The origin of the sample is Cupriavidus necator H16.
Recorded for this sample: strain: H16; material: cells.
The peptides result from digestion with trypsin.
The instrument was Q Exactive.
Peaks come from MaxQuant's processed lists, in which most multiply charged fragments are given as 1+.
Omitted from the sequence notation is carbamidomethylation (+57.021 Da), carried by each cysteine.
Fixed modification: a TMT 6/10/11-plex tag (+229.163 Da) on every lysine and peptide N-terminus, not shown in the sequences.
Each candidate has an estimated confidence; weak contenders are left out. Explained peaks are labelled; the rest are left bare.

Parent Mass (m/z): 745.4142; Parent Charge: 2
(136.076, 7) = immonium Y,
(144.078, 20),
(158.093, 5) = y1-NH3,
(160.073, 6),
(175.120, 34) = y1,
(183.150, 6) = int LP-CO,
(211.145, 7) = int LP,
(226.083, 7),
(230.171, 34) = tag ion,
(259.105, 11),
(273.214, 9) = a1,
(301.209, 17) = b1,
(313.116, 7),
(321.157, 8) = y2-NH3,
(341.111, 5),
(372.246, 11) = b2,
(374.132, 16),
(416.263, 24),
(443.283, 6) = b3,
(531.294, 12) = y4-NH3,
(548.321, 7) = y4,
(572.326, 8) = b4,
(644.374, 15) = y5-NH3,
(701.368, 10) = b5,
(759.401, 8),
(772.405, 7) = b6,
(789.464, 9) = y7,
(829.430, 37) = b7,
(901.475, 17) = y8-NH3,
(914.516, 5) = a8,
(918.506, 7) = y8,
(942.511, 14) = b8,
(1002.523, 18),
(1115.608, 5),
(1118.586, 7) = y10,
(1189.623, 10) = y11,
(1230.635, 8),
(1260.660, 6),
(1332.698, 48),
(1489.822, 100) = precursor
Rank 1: AAAEEAGLPLYR
Probability correct: 99%
Alternatives: n/a
Modifications: only the fixed ones
Molecular formula: C64[13C]4H109N16[15N]O20
Error: -0.1 ppm
Share of listed intensity explained: 68%
Protein's organism: Cupriavidus necator